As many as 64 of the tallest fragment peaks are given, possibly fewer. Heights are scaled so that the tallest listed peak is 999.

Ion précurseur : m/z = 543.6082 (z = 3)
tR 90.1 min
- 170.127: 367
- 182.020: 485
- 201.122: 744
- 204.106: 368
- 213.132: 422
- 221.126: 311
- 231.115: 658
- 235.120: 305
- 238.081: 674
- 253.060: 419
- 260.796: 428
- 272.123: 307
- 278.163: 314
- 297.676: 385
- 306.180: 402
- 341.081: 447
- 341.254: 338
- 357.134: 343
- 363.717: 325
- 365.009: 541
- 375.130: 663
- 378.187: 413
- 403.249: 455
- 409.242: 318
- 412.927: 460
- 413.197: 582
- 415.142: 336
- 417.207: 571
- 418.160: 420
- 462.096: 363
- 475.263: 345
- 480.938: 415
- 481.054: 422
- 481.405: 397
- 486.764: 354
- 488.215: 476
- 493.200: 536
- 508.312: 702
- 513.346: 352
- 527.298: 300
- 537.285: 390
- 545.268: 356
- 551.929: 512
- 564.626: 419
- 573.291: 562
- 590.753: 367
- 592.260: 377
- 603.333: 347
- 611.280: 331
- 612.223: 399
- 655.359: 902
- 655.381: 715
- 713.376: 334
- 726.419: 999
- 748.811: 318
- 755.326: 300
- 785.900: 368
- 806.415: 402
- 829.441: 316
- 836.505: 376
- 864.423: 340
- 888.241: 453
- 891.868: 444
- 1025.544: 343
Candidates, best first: {"NEMIIGGGMAFTFLK": "85%"}
Theoretical neutral mass: 1627.8102 Da
Error: -4.6 ppm
Share of listed intensity explained: 15%
Bond coverage: 5 of 14
Protein: Phosphoglycerate kinase 1 (Pgk1, P16617)
Protein positions: 232-246
Specificity: one end was not made by the enzyme
Residues the ladder does not order: N1-M3, I5-M9, T12-K15
Peak identities: y6^2 at 363.717, b3 at 375.130, b4 at 488.215, y4 at 508.312, y5 at 655.381, y6 at 726.419, b8-17 at 755.326

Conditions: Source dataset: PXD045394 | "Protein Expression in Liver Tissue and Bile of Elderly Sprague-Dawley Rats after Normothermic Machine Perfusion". The sample was obtained from Rattus norvegicus. The sample: strain: Sprague-Dawley; material: liver tissue. The peptides come from proteins digested with trypsin. These spectra were measured on impact II.